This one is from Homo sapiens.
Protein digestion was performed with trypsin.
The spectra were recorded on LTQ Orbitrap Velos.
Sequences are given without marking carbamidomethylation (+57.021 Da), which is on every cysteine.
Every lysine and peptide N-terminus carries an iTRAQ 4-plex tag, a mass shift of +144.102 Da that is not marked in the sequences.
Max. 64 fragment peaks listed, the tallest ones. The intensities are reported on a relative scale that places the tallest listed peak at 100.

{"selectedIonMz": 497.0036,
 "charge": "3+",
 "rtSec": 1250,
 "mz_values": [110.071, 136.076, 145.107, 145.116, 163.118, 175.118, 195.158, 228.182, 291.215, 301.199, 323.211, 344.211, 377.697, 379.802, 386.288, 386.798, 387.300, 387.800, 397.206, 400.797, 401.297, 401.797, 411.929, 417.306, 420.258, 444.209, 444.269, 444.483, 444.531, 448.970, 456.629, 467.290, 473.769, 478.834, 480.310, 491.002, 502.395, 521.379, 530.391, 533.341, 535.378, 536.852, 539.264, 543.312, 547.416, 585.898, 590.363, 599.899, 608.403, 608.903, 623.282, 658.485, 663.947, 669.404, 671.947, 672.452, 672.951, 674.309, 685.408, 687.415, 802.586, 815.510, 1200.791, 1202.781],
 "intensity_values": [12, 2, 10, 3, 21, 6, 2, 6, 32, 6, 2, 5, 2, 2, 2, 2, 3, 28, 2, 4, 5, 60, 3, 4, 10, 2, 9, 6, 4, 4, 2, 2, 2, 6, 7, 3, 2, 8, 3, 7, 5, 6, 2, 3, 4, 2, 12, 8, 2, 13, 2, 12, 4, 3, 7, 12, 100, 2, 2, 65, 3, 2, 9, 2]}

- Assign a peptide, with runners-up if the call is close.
  * KLKPGLEK, probability 99%

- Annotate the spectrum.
  y1 = 291.22 | y2 = 420.26 | y3 = 533.34 | y4 = 590.36 | y5 = 687.42 | y5(2+) = 344.21 | y6(2+) = 480.31 | y7(2+) = 536.85 | b1 = 417.31 | b2 = 530.39 | b3 = 802.59 | b3(2+) = 401.80 | b5(2+) = 478.83 | b6(2+) = 535.38 | b7(2+) = 599.90 | y5-H2O = 669.40 | a2 = 502.40 | prec-H2O(3+) = 491.00 | internal-LK = 386.29 | internal-PGLE = 397.21

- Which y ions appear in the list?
  y1, y2, y3, y4, y5, y6 and y7.